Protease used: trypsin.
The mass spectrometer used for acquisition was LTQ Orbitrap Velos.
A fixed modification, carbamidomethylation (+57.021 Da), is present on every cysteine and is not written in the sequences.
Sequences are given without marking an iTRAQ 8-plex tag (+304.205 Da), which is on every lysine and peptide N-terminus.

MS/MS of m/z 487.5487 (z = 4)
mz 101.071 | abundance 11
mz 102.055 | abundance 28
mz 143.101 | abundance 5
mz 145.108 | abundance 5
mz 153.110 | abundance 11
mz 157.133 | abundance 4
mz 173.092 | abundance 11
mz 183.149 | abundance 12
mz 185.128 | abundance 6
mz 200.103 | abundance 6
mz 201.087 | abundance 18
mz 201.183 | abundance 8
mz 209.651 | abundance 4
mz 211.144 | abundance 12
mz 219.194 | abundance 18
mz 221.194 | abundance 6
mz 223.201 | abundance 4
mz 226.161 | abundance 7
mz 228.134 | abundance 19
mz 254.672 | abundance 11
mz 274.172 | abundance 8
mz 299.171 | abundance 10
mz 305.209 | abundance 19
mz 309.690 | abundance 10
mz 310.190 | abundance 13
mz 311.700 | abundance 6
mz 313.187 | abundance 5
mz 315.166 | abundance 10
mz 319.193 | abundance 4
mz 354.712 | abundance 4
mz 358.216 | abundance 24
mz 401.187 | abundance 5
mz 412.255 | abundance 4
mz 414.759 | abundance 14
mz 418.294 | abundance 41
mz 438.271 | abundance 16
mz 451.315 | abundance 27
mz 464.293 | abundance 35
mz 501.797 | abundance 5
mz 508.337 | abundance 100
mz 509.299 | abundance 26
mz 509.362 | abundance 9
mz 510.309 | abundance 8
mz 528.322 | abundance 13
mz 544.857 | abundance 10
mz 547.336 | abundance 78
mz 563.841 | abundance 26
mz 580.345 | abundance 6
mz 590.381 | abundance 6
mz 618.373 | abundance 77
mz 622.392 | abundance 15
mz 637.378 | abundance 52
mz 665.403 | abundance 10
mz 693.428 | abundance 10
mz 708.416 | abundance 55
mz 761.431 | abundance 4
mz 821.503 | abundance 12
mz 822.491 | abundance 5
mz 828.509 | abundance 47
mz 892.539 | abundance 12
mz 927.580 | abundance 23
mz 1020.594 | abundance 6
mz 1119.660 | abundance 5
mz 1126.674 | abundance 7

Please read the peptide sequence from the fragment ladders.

The neutral mass of the precursor (m/z 487.5487, 4+) is 1946.166 Da.

y-ion series, C-terminus onward, starting at 19.018 (water plus a proton):
y1 451.315: +432.297 = K(+304.21)
y2 508.337: +57.022 = G
y3 637.378: +129.041 = E
y4 708.416: +71.038 = A
y5 821.503: +113.087 = L/I
y6 892.539: +71.036 = A
y7 1020.594: +128.055 = Q
y8 1119.660: +99.066 = V
Going from the last y ion to the whole peptide (MH+): 827.51 = residues left unassigned

b series, N-terminal residue first, counted from a proton (1.007):
b1 418.294: +417.287 = L/I with the terminal +304.21
b2 547.336: +129.042 = E
b3 618.373: +71.037 = A
b5 828.509: +210.136 = possibly L/I + P (order not shown)
b6 927.580: +99.071 = V
b8 1126.674: +199.094 = possibly A + Q (order not shown)

Putting the steps together: LEA[210.136]VQALAEGK. This is not a full sequence. Leu and Ile weigh the same, so both are written L.

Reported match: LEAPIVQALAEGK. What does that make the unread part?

Gap 210.136 -> PI (210.137)
The peptide's calculated mass is 1946.166 Da.

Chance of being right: 0.99
Peak identities:
451.315,y1
226.161,y1 2+
508.337,y2
254.672,y2 2+
637.378,y3
319.193,y3 2+
708.416,y4
354.712,y4 2+
821.503,y5
892.539,y6
1020.594,y7
1119.660,y8
665.403,y10 2+
418.294,b1
547.336,b2
618.373,b3
828.509,b5
927.580,b6
1126.674,b8
310.190,y3-H2O 2+
501.797,y7-H2O 2+
590.381,a3
157.133,internal AL-CO
173.092,internal EA-CO
183.149,internal PI-CO
185.128,internal AL
200.103,internal QA
201.087,internal EA
211.144,internal PI
228.134,internal VQ
299.171,internal VQA
313.187,internal QAL
412.255,internal IVQA
438.271,internal PIVQ
622.392,internal PIVQAL
101.071,Imm-Q
102.055,Imm-E
305.209,tag ion